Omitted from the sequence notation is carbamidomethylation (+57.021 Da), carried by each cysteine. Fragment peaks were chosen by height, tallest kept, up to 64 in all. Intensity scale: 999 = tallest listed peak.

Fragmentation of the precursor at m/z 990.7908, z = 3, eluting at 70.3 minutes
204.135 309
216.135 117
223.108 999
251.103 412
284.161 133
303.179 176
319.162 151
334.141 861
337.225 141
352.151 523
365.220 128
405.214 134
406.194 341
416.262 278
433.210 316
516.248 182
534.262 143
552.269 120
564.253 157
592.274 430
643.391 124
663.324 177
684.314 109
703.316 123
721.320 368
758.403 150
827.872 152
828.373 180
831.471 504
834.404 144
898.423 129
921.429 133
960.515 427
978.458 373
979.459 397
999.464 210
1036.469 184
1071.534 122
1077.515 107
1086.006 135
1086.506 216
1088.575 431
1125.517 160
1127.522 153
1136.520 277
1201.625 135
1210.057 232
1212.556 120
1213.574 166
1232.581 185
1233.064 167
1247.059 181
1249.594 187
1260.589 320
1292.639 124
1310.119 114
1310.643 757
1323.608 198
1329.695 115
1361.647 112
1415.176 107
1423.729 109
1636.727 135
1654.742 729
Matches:
1. SYTVTFTVDSSKPSGSNSFGSIEWSDGK - high
Calculated monoisotopic mass: 2969.3567 Da | Bond coverage: 18 of 27 | Precursor neutral mass: 2969.351 Da | Order taken from the database: S1-Y2, D9-K12, P13-N17, G27-K28
Marked peaks: {"y2": 204.135, "int(SK)": 216.135, "a2": 223.108, "b2": 251.103, "y3": 319.162, "b3-H2O": 334.141, "b3": 352.151, "int(FGSI)": 405.214, "y4": 406.194, "b4-H2O": 433.210, "int(SIEW)": 516.248, "b5-H2O": 534.262, "b5": 552.269, "y5": 592.274, "y6-H2O": 703.316, "y6": 721.320, "y16++": 827.872, "y16++ 13C": 828.373, "y7": 834.404, "y8": 921.429, "y9": 978.458, "y9 13C": 979.459, "y20++": 1036.469, "y21++": 1086.006, "y21++ 13C": 1086.506, "y10": 1125.517, "y22-H2O++": 1127.522, "y22++": 1136.520, "y23++": 1210.057, "y11": 1212.556, "y24++": 1260.589, "y25++": 1310.119, "y16-H2O": 1636.727, "y16": 1654.742}

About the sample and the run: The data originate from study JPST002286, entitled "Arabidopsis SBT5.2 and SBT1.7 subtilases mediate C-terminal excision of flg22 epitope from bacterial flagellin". Conditions of this sample: organism: Arabidopsis thaliana; strain: Columbia; material: submerged culture medium; genotype: wild type; medium: B5 liquid medium with 1% sucrose; extract: Lys-C/trypsin digest. Proteolytic enzyme: trypsin. Instrument = Q Exactive; fragmentation = HCD.